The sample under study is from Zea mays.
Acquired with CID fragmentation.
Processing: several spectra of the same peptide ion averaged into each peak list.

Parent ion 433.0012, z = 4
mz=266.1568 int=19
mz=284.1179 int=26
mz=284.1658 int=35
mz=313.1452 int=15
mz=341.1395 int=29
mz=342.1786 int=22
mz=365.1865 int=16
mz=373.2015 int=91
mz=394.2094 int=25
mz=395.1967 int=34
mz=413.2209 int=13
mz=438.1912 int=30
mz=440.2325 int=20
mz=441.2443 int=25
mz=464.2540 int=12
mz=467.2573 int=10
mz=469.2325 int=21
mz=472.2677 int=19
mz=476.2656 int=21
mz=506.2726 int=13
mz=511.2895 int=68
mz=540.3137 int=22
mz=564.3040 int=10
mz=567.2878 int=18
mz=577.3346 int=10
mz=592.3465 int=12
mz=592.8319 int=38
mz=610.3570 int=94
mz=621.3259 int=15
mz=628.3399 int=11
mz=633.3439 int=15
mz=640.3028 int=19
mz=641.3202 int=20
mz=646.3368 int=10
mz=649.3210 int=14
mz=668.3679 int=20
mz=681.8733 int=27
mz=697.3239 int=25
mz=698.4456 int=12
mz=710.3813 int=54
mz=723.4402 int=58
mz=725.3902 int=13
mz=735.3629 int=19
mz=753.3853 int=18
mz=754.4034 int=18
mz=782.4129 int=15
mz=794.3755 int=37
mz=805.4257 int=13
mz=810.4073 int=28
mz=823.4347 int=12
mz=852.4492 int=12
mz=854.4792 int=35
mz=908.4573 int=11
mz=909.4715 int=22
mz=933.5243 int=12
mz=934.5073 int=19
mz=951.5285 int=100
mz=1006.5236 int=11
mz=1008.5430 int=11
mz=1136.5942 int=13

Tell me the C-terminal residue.
K, lysine.

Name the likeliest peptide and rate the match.
VIPGPGEKPMIVVQHK
Conf.: very high, 99%

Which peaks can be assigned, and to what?
  266.16 y2-H2O
  284.12 internal PGE
  284.17 y2
  341.14 internal GPGE
  342.18 internal PMI
  365.19 internal VQH
  394.21 y3-H2O
  395.20 y3-NH3
  438.19 internal PGPGE
  441.24 internal PMIV
  464.25 internal VVQH
  476.27 y8^2+
  506.27 y14^3+
  511.29 y4
  540.31 y9^2+
  610.36 y5
  633.34 y11^2+
  640.30 internal PGEKPM
  668.37 internal PMIVVQ
  681.87 y12^2+
  710.38 y13^2+
  723.44 y6
  854.48 y7
  934.51 y8-NH3
  951.53 y8
  1006.52 b10

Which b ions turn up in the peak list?
b10.

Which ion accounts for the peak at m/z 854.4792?
The peak at m/z 854.4792 is the ion y7, which here means the last 7 residues (MIVVQHK), charge 1+.

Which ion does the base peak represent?
The annotation at m/z 951.5285 is y8, which stands for the last 8 residues (PMIVVQHK), charge 1+.

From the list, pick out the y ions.
y2, y4, y5, y6, y7, y8, y9, y11, y12, y13 and y14.